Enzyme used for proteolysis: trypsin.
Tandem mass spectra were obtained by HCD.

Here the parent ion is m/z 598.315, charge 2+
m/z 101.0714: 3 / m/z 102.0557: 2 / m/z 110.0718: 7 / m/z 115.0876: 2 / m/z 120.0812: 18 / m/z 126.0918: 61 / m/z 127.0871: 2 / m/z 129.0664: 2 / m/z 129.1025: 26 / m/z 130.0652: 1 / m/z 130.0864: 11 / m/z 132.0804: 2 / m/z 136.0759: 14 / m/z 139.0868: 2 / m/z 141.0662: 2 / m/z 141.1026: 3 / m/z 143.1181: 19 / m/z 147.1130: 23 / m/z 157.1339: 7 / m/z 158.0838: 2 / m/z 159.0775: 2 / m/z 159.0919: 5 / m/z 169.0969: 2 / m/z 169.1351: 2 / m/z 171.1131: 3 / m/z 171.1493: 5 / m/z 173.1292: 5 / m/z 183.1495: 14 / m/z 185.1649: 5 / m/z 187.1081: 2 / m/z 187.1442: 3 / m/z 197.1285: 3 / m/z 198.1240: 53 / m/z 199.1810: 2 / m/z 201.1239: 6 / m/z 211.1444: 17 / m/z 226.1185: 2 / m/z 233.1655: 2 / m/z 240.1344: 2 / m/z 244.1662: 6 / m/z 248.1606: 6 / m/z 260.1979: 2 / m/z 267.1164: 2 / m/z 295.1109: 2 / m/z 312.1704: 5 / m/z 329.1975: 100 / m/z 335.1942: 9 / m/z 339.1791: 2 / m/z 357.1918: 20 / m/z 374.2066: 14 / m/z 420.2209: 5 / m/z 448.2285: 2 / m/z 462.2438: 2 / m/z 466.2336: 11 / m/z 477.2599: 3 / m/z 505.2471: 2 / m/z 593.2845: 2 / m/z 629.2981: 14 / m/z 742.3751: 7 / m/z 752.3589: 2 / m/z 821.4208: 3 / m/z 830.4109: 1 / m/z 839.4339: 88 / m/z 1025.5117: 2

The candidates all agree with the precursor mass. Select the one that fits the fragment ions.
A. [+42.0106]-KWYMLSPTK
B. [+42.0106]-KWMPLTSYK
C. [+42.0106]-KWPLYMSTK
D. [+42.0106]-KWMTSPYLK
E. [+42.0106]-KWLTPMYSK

[+42.0106]-KWPLYMSTK, choice C. Matches among the b and y ions: 7 for A, 6 for B, 11 for C, 7 for D and 6 for E.

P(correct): 0.95
Marked peaks:
- 329.1975: a2
- 839.4339: y7
- 129.1025: y1-H2O
- 147.1130: y1
- 357.1918: b2
- 143.1181: a1
- 211.1444: internal PL
- 136.0759: immonium Y
- 629.2981: y5
- 183.1495: internal PL-CO
- 374.2066: internal PLY
- 130.0864: y1-NH3
- 466.2336: y4
- 335.1942: y3
- 742.3751: y6
- 248.1606: y2
- 159.0919: immonium W
- 420.2209: y7 2+
- 171.1131: b1
- 821.4208: y7-H2O
- 1025.5117: y8
- 339.1791: b2-H2O
- 295.1109: internal YM
- 267.1164: internal YM-CO
- 505.2471: internal PLYM